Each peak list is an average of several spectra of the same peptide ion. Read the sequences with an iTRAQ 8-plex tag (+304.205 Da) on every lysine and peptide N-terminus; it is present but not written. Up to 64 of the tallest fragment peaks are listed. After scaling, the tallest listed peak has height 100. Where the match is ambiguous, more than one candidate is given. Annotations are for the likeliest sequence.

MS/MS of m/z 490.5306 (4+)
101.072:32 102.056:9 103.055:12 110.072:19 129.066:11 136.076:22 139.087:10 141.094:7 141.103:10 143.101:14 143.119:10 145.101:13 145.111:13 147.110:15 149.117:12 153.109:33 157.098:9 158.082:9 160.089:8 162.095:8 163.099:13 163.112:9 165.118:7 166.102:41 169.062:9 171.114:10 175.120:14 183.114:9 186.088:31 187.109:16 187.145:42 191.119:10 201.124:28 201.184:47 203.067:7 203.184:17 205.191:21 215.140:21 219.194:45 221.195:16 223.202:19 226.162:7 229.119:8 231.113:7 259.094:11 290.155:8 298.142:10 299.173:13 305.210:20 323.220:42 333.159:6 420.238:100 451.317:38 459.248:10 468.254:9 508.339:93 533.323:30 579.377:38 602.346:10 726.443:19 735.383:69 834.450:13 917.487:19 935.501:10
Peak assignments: 451.317 [y1 +K], 226.162 [y1++], 508.339 [y2 +G], 579.377 [y3 +A], 726.443 [y4 +F], 420.238 [b1 +D], 533.323 [b2 +L], 735.383 [b4 +SD], 834.450 [b5 +V], 935.501 [b6 +T], 602.346 [b3-H2O], 917.487 [b6-H2O], 299.173 [LGQ internal], 333.159 [GQF internal], 101.072 [imm Q], 305.210 [whole tag]
Proposed peptide: DLSDVTLGQFAGK
Confidence in the match: 99%
Molecular formula: C73[13C]14H143N21[15N]2O27 | Calculated mass: 1958.0934 Da | Matched intensity: 40% | From protein: Thiol peroxidase (tpx, P0A862) | Location: 34-46 | Taxon: Escherichia coli

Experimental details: The origin of the sample is Escherichia coli. Fragmentation was carried out by HCD.